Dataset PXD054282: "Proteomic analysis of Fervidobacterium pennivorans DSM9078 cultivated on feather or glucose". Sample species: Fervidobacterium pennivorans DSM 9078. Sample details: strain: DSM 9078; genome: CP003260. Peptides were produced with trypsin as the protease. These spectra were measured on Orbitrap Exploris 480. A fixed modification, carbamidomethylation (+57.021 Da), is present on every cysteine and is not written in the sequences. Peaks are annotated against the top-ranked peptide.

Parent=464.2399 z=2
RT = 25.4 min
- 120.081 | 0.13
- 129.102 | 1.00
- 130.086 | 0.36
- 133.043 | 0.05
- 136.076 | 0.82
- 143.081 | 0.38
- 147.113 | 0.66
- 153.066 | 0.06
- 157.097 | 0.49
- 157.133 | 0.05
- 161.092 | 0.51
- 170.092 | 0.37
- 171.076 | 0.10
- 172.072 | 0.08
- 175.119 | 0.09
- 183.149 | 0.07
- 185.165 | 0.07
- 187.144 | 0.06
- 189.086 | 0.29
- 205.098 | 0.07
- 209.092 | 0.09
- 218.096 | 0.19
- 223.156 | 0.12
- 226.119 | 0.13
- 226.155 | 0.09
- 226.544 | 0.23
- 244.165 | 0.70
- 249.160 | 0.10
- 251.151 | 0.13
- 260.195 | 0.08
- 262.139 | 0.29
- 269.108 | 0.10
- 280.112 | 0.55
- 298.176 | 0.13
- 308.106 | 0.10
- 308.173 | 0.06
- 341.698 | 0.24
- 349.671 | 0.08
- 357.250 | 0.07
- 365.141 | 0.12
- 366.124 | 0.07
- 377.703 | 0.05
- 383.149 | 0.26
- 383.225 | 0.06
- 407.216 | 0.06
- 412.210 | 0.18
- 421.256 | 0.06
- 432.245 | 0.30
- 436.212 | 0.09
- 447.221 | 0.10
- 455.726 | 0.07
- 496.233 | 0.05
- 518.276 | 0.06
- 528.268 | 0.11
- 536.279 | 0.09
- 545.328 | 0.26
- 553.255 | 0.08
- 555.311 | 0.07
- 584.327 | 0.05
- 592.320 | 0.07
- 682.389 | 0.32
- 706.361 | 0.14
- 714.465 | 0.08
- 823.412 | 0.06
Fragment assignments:
- y1 +K, 147.113
- y2 +D, 262.139
- y4 +GI, 432.245
- y5 +I, 545.328
- y6 +H, 682.389
- y6^2, 341.698
- y7^2 +M, 407.216
- b3 +NMH, 383.149
- b4 +I, 496.233
- b5 +G, 553.255
- y1-18, 129.102
- y1-17, 130.086
- b3-18, 365.141
- b3-17, 366.124
- a2, 218.096
- prec-17^2, 455.726
- HIG internal, 308.173
- HIGI internal, 421.256
Rank 1: NMHIGIDK (confidence 99%)
Modified residues: none
Precursor mass error: +0.9 ppm
Bonds covered: 7 of 7
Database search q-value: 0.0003
Protein: 3-oxoacyl-[acyl-carrier-protein] synthase 2 (Ferpe_0891, H9UBW0)